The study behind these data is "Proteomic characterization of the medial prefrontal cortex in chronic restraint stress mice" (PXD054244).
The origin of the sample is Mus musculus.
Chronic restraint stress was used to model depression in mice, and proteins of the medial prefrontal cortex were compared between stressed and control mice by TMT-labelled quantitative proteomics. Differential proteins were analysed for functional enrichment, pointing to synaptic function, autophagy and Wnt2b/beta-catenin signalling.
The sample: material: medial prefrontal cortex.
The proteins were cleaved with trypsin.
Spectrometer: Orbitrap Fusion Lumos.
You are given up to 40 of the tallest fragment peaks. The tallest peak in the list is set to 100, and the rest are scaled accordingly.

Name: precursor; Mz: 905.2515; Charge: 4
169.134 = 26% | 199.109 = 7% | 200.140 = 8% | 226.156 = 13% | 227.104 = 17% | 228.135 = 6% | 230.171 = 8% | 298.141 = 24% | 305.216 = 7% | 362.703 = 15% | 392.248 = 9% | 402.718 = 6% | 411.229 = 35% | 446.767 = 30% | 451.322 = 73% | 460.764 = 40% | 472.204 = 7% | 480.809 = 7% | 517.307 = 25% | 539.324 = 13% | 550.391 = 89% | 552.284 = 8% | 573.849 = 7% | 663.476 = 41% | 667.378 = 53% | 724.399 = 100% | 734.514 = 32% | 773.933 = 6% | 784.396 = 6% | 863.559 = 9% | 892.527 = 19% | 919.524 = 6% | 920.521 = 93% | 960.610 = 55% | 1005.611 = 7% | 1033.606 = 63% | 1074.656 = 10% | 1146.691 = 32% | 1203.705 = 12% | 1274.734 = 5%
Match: [TMTpro]-SFQGPVLIGSAQGGVNIEDVAAENPEAIVK[TMTpro], 99%
Modified residues: a TMTpro tag on the N-terminus and a TMTpro tag on K30 | Chemical formula: C148[13C]14H263N37[15N]4O51 | Calculated mass: 3616.9598 Da | Precursor error: +4.7 ppm | Share of listed intensity explained: 80% | Backbone bonds with an ion: 15 of 29 | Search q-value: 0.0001 | From protein: Succinate--CoA ligase [ADP-forming] subunit beta, mitochondrial (Sucla2, Q9Z2I9) | Species: Mus musculus | Measured neutral mass: 3616.977 Da | Stretches of unproven order: F2-Q3, P5-V6, S10-A21, A22-E23
Identified fragments: {"internal PE-CO": 199.109, "internal NI-CO": 200.140, "internal PE": 227.104, "internal NI": 228.135, "internal PEA": 298.141, "tag ion": 305.216, "b1": 392.248, "internal PEAI": 411.229, "y1": 451.322, "internal NIED": 472.204, "y6 2+": 480.809, "y2": 550.391, "y3": 663.476, "b3": 667.378, "b4": 724.399, "y4": 734.514, "y5": 863.559, "a6": 892.527, "b6": 920.521, "y6": 960.610, "a7": 1005.611, "b7": 1033.606, "y7": 1074.656, "b8": 1146.691, "b9": 1203.705, "y9": 1274.734}